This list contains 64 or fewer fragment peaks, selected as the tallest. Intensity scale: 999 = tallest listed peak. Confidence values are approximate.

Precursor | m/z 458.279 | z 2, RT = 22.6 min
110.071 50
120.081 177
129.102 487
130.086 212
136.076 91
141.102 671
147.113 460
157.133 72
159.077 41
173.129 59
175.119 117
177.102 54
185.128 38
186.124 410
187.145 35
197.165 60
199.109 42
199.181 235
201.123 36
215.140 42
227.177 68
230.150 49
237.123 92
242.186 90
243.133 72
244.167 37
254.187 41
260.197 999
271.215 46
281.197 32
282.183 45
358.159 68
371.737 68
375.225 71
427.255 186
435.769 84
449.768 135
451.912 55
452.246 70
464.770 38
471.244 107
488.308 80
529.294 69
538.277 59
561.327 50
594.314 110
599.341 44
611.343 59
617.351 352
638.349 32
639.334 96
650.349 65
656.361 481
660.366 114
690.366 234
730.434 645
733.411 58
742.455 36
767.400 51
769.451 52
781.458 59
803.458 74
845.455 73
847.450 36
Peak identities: 147.113 -> y1 +K | 260.197 -> y2 +L | 375.225 -> y3 +D | 488.308 -> y4 +L | 617.351 -> y5 +E | 730.434 -> y6 +L | 186.124 -> b1 +[Carbamidomethyl]-K | 656.361 -> b5 | 769.451 -> b6 +L | 129.102 -> y1-H2O | 130.086 -> y1-NH3 | 242.186 -> y2-H2O | 599.341 -> y5-H2O | 281.197 -> b2-H2O | 282.183 -> b2-NH3 | 638.349 -> b5-H2O | 639.334 -> b5-NH3 | 271.215 -> a2 | 449.768 -> p-NH3^2 | 215.140 -> internal LE-CO | 243.133 -> internal LE | 358.159 -> internal ELD | 471.244 -> internal LELD
Peptide candidates: {"[Carbamidomethyl]-KLELDLK": "favoured, 80%", "K[Carbamidomethyl]LELDLK": "outside chance, 10%"}
Precursor neutral mass: 914.543 Da

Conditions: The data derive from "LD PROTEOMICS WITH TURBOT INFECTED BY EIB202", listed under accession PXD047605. The material is from Scophthalmus maximus. Conditions of this sample: material: liver lipid droplets; time: 48 hours post-injection; treatment: PBS injection (control). Proteins were digested with trypsin. The peptide ions were fragmented by HCD; the mass spectrometer was Q Exactive HF.